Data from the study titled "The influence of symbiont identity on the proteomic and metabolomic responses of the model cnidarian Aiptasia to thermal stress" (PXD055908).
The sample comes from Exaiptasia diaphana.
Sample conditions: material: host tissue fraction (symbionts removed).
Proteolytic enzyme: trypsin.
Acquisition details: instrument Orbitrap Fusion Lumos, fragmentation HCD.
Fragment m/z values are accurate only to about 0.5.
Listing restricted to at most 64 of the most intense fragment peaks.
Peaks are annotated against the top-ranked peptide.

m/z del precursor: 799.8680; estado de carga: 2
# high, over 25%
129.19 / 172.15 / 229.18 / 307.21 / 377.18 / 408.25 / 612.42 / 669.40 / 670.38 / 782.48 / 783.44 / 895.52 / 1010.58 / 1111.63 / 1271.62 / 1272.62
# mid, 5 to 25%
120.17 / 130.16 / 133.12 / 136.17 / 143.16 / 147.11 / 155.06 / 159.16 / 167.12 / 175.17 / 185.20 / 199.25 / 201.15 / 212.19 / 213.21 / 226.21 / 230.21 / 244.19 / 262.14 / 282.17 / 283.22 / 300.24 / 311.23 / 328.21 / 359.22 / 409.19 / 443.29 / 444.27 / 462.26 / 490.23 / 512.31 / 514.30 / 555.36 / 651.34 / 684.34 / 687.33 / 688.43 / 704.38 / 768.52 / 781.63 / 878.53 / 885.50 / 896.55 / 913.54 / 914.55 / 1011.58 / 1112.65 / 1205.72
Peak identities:
y1 +K: 147.11
y2 +C[Carbamidomethyl]: 307.21
y3 +T: 408.25
y4 +F: 555.36
y5 +G: 612.42
y6 +G: 669.40
y7 +I: 782.48
y8 +I: 895.52
y9 +D: 1010.58
y10 +T: 1111.63
y11 +C[Carbamidomethyl]: 1271.62
b2 +NG: 172.15
b3 +G: 229.18
b4 +V: 328.21
b7 +C[Carbamidomethyl]TD: 704.38
y1-H2O: 129.19
y6-H2O: 651.34
y8-NH3: 878.53
b2-NH3: 155.06
b3-NH3: 212.19
b4-NH3: 311.23
b7-NH3: 687.33
b9-NH3: 913.54
a3: 201.15
a4: 300.24
imm(F): 120.17
y6 13C: 670.38
y7 13C: 783.44
y8 13C: 896.55
y9 13C: 1011.58
y10 13C: 1112.65
y11 13C: 1272.62
First choice: NGGVC[Carbamidomethyl]TDIIGGFTC[Carbamidomethyl]K (firm, 99%)
Share of listed intensity explained: 67%
Cleavages seen: 13 of 14
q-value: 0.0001
From protein: EGF-like domain-containing protein (A0A913YL76)
Organism: Exaiptasia diaphana
Measured neutral mass: 1597.721 Da